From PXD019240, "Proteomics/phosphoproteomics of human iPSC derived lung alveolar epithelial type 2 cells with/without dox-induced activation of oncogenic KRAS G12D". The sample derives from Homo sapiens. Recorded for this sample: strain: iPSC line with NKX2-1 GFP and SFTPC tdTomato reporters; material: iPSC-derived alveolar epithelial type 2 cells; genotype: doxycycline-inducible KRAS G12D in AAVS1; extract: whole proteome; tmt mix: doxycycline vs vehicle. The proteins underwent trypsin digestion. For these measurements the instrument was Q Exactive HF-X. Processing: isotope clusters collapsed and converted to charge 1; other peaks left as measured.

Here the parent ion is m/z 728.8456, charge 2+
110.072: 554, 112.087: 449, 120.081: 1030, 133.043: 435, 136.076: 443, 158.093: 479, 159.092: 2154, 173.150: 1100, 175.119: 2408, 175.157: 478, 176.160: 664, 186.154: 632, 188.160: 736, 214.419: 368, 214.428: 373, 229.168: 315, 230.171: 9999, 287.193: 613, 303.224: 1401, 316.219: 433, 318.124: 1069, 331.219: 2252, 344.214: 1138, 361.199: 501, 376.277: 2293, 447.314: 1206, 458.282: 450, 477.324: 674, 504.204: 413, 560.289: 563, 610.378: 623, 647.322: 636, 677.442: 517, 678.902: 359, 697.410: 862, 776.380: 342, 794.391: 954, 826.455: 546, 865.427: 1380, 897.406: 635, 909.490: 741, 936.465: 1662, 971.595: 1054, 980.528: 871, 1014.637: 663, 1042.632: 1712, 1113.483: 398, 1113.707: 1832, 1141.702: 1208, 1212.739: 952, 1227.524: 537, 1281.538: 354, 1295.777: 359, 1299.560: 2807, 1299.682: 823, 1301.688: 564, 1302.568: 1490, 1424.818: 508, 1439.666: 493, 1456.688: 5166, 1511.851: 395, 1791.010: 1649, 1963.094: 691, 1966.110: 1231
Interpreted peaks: 175.119 -> y1, 897.406 -> y7, 1113.483 -> y9, 344.214 -> b1, 560.289 -> b3, 647.322 -> b4, 794.391 -> b5, 865.427 -> b6, 936.465 -> b7, 158.093 -> y1-NH3, 318.124 -> y2-NH3, 504.204 -> y3-NH3, 776.380 -> b5-H2O, 316.219 -> a1, 1456.688 -> precursor, 112.087 -> imm(R-NH3), 120.081 -> imm(F), 133.043 -> imm(C(cam)), 159.092 -> imm(W), 230.171 -> cleaved tag
Sequences that fit:
  (tmt)-NSESFAAWC(cam)R, probability 99%
Modified residues: a TMT 6/10/11-plex tag on the N-terminus and carbamidomethylation on C9 | Molecular formula: C60[13C]4H94N17[15N]O19S | Precursor mass error: -0.1 ppm | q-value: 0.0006 | Order not fixed by the main ion series: S2-E3, W8-C9